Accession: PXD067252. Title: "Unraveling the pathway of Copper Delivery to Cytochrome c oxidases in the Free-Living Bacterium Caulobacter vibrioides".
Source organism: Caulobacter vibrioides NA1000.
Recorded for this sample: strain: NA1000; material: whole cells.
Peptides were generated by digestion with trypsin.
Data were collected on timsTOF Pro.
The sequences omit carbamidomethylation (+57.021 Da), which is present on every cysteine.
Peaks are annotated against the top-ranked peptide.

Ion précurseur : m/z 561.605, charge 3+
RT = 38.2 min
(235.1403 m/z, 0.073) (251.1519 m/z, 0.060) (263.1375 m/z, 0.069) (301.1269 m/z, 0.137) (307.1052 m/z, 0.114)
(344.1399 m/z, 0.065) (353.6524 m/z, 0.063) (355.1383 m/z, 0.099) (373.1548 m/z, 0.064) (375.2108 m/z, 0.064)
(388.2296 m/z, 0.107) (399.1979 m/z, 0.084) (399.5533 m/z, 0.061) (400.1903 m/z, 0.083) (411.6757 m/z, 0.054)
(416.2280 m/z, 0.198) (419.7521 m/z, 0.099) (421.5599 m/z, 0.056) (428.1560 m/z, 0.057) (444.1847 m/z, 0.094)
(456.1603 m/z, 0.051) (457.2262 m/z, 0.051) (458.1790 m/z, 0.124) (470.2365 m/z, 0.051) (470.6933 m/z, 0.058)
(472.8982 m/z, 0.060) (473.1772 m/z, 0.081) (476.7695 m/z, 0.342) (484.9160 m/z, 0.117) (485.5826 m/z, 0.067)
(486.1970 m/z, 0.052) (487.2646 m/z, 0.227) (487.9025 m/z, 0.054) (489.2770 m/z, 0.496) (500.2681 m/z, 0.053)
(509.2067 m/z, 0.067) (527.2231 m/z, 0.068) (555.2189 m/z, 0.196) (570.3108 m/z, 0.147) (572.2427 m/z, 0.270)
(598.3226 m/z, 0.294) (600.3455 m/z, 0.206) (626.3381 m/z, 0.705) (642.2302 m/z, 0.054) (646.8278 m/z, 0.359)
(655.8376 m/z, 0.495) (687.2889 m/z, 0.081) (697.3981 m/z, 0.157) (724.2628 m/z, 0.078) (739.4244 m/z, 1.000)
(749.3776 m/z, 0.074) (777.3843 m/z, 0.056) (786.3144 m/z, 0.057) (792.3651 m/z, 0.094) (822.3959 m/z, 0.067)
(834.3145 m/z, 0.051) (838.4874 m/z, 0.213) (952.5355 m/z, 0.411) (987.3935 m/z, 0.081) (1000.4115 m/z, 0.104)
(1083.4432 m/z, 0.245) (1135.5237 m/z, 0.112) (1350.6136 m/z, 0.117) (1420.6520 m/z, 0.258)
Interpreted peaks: internal LH at 251.1519 | b3-H2O at 355.1383 | b3 at 373.1548 | y4 at 388.2296 | y8^2 at 419.7521 | internal N[+0.9840]GWN at 473.1772 | y9^2 at 476.7695 | y5 at 489.2770 | y11^2 at 598.3226 | y6 at 626.3381 | y12-H2O^2 at 646.8278 | y12^2 at 655.8376 | y7 at 739.4244 | y14^2 at 777.3843 | y8 at 838.4874 | y9 at 952.5355 | b13-NH3 at 1420.6520
Candidate: EGWN[+0.9840]GWNVLHTAAAR (0.99)
Mods: deamidation on N4
Cleavages seen: 9 of 14
Precursor neutral mass: 1681.793 Da
Order taken from the database: G2-W3, G5-W6, A12-R15